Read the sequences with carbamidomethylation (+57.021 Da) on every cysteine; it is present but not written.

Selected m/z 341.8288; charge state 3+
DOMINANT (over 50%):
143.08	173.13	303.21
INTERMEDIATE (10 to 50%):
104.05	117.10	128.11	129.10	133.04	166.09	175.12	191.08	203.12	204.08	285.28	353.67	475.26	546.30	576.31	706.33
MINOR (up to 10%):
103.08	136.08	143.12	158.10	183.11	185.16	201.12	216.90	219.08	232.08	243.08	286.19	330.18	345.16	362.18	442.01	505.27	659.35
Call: SMVCAGDKR
Est. probability: 0.99
Lower-ranked matches: none close
PTMs: only the fixed ones
Formula: C39H70N14O14S2
Share of listed intensity explained: 45%
Bond coverage: 6 of 8
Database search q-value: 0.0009
Species: Rattus norvegicus
Precursor neutral mass: 1022.465 Da
Order not fixed by the main ion series: S1-M2, G6-D7
Assignments: {"104.05": "Imm-M", "133.04": "Imm-C(cam)", "175.12": "y1", "191.08": "a2", "204.08": "CA-CO internal", "219.08": "b2", "232.08": "CA internal", "286.19": "y2-NH3", "303.21": "y2", "345.16": "y6-NH3^2", "353.67": "y6^2", "475.26": "y4", "546.30": "y5", "706.33": "y6"}

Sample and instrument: The sample under study is from Rattus norvegicus. Sample conditions: method: nanoLC-MS/MS, data-dependent acquisition, label-free. Digestion was done with trypsin.